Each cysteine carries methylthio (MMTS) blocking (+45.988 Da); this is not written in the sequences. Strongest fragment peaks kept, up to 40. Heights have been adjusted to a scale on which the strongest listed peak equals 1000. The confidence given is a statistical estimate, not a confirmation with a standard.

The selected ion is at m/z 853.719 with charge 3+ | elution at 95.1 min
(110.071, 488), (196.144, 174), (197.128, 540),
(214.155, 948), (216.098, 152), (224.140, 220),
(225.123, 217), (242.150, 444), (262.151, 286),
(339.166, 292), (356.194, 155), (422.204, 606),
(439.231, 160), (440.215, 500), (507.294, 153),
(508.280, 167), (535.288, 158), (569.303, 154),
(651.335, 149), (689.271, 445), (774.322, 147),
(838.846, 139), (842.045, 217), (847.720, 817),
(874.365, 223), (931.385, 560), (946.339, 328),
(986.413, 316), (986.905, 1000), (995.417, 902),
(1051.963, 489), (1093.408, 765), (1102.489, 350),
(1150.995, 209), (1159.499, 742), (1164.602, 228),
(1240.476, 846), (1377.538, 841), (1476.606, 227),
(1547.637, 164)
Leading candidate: QLNTIQNAEAVHFFCNYEESR, 99%
Molecular formula: C110H163N31O36S2 | Calculated mass: 2558.1318 Da | Share of listed intensity explained: 86% | Bonds covered: 14 of 20 | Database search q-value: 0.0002 | Protein match: 4-aminobutyrate aminotransferase, mitochondrial (Abat, P50554) | Organism: Rattus norvegicus | Order not shown by the fragments: Q1-L2, C15-E19, S20-R21
Fragment matches: {"986.91": "y16-NH3++", "214.16": "a2", "995.42": "y16++", "1240.48": "y9", "1377.54": "y10", "847.72": "parent-H2O+++", "1093.41": "y8", "1159.50": "y19++", "931.39": "y15++", "440.22": "b4-NH3", "1051.96": "y17++", "110.07": "Imm-H", "689.27": "y10++", "242.15": "b2", "1102.49": "y18++", "946.34": "y7", "986.41": "y16-H2O++", "339.17": "b3-NH3", "262.15": "y2", "1164.60": "b11-H2O", "1476.61": "y11", "874.37": "y14++", "224.14": "b2-H2O", "225.12": "b2-NH3", "1151.00": "y19-NH3++", "1547.64": "y12", "439.23": "b4-H2O", "356.19": "b3", "216.10": "int NT", "651.34": "b12-H2O++", "774.32": "y12++", "838.85": "y13++"}

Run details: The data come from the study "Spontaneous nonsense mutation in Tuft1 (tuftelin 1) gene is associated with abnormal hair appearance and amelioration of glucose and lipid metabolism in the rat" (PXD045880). The sample analysed here came from Rattus norvegicus. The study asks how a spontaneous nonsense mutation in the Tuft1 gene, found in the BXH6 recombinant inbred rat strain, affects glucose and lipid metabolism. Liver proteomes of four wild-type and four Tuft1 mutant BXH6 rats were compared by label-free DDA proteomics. Experimental condition: strain: BXH6 recombinant inbred; material: liver; genotype: wild type. Proteolysis was carried out with trypsin. How were the spectra acquired? On Orbitrap Exploris 480, using HCD.